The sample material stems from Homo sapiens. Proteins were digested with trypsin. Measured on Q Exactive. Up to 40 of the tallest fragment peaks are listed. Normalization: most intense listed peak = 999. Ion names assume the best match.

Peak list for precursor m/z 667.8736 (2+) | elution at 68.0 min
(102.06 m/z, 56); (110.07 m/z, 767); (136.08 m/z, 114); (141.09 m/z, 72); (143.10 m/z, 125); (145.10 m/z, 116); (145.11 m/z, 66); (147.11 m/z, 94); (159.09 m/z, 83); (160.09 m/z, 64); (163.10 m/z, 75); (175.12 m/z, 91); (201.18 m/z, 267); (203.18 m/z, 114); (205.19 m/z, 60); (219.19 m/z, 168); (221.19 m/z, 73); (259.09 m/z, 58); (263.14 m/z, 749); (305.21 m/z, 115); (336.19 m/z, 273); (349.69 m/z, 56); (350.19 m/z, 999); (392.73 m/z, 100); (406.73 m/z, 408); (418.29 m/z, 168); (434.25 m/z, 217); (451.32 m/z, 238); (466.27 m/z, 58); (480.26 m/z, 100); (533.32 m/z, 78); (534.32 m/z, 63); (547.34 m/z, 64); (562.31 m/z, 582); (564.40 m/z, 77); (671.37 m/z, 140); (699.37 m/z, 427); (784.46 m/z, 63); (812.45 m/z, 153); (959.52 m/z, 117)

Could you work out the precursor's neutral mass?
With 1.00728 as the proton mass, (m/z − 1.00728) × 2 = 1333.733 Da.

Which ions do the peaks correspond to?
[(263.14, "y2+"), (434.25, "b1+"), (562.31, "b2+"), (699.37, "b3+"), (812.45, "b4+"), (406.73, "b4++"), (959.52, "b5+"), (480.26, "b5++"), (534.32, "a2+"), (671.37, "a3+"), (784.46, "a4+"), (102.06, "immonium E"), (110.07, "immonium H"), (305.21, "cleaved tag")]

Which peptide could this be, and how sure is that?
(+304.21)-EQHLFLPF
Reliability: 98%

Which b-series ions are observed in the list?
b1, b2, b3, b4 and b5.

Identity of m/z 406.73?
m/z 406.73 = b4++; the first 4 residues (EQHL), charge 2+.

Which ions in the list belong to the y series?
y2.